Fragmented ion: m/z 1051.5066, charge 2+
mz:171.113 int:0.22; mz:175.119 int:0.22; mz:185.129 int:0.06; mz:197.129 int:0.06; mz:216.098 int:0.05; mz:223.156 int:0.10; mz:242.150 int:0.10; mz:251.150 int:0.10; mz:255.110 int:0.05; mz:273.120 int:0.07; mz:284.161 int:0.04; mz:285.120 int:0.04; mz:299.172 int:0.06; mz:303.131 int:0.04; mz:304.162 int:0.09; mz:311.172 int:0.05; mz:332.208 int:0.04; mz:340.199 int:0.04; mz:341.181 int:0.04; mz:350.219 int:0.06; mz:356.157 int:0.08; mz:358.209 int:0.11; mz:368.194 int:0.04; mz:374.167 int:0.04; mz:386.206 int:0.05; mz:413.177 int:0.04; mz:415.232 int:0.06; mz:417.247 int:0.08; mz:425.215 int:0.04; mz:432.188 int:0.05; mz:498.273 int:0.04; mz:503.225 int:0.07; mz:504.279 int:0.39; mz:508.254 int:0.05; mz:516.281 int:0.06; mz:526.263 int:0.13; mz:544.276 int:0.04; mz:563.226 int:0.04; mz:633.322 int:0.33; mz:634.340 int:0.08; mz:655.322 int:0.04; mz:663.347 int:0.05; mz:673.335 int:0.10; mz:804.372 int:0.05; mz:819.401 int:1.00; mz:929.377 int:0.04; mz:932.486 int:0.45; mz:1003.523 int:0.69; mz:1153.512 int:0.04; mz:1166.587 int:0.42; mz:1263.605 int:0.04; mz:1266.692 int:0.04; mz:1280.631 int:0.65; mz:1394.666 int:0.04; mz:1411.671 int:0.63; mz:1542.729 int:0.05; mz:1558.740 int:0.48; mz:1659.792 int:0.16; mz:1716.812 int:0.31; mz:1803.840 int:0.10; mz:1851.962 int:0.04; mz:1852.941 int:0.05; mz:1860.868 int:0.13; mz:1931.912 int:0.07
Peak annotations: y1 175.119 | y2 304.162 | y3 417.247 | y4 504.279 | y5 633.322 | y6 819.401 | y7 932.486 | y8 1003.523 | y9 1166.587 | y10 1280.631 | y11 1411.671 | y12 1558.740 | y13 1659.792 | y14 1716.812 | y15 1803.840 | y16 1860.868 | y17 1931.912 | b2 171.113 | b3 242.150 | b4 299.172 | b5 386.206 | b7 544.276 | y10-NH3 1263.605 | b5-H2O 368.194 | b6-H2O 425.215 | b7-H2O 526.263 | b8-H2O 673.335 | b9-H2O 804.372 | a5 358.209 | a7 516.281 | internal-IA 185.129 | internal-AGS 216.098 | internal-AGSG 273.120 | internal-GSGT 303.131
Proposed peptides:
  GIAGSGTFMNYAIWESLER (99%)
Modifications: none; Monoisotopic mass: 2100.9939 Da; Matched intensity: 83%; Cleavages seen: 17 of 18; Source protein: Antibiotic biosynthesis monooxygenase (GPY51_03270, A0A6L9JFV5); Location: 66-84; Protein's organism: Photorhabdus laumondii

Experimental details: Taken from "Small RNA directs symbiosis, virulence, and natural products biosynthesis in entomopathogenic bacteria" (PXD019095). The biological source of the sample is Photorhabdus laumondii. Protease for the digest: trypsin. Spectrometer: Q Exactive.